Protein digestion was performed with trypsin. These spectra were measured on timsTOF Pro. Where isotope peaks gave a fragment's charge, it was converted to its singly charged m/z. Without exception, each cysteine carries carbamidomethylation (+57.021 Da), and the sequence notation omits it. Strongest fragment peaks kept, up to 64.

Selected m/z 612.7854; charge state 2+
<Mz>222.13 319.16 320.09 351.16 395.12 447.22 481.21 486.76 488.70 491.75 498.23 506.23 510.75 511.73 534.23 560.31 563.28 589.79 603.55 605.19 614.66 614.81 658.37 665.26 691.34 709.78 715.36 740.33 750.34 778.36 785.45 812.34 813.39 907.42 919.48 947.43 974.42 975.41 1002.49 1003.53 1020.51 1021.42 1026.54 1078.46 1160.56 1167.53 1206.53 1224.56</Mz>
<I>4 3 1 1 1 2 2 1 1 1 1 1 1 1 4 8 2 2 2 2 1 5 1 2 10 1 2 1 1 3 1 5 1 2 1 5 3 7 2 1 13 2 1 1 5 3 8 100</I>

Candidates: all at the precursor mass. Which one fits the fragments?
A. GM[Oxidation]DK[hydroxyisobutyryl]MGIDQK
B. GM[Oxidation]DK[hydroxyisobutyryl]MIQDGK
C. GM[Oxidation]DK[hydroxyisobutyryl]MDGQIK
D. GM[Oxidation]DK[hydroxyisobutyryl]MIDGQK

GM[Oxidation]DK[hydroxyisobutyryl]MIQDGK, listed as B. Count of matched b and y ions: 9 for A, 13 for B, 9 for C and 11 for D.

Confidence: good
Assigned peaks:
319.16  y3
320.09  b3
447.22  y4
506.23  a4
510.75  y8^2
534.23  b4
560.31  y5
665.26  b5
691.34  y6
778.36  b6
1002.49  y8-H2O
1020.51  y8
1021.42  b8
1078.46  b9
1167.53  y9
1224.56  precursor